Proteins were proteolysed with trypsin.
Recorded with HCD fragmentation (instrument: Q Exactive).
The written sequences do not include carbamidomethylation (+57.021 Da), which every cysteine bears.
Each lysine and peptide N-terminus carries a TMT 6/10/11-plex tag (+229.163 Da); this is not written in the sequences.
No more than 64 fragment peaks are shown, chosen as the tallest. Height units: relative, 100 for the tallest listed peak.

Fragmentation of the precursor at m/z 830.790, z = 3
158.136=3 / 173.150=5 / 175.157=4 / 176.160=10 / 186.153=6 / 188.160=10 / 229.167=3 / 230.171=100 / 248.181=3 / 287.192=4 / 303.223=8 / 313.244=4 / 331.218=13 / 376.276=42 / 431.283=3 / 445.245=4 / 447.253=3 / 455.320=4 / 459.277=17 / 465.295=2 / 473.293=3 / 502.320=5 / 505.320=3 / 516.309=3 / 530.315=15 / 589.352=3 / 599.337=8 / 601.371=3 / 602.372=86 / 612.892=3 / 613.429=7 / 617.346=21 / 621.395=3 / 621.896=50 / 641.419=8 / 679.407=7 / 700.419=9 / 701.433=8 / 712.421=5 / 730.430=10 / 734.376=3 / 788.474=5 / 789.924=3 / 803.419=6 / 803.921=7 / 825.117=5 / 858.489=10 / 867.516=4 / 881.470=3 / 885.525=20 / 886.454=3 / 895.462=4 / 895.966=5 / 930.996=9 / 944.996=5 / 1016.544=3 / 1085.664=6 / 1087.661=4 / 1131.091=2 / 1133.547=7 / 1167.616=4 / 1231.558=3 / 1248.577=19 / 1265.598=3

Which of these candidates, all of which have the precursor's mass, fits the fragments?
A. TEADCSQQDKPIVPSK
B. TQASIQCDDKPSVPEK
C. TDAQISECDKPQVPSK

B fits best.

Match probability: 99%
Peaks accounted for: 230.171 whole tag, 303.223 a1, 331.218 b1, 376.276 y1, 431.283 a2, 455.320 int KP, 459.277 b2, 473.293 int DK, 502.320 a3, 505.320 y2, 530.315 b3, 589.352 a4, 599.337 b4-H2O, 602.372 y3, 612.892 y7-H2O^2+, 617.346 b4, 621.896 y7^2+, 641.419 int KPSV, 679.407 y8^2+, 701.433 y4, 712.421 b5-H2O, 730.430 b5, 788.474 y5, 803.419 b10^2+, 803.921 b10^2+ M+1, 825.117 precursor-NH3^3+, 858.489 b6, 867.516 y6-H2O, 885.525 y6, 886.454 b12-H2O^2+, 895.462 b12^2+, 895.966 b12^2+ M+1, 944.996 b13^2+, 1016.544 y14^2+, 1133.547 b8, 1231.558 b9-NH3, 1248.577 b9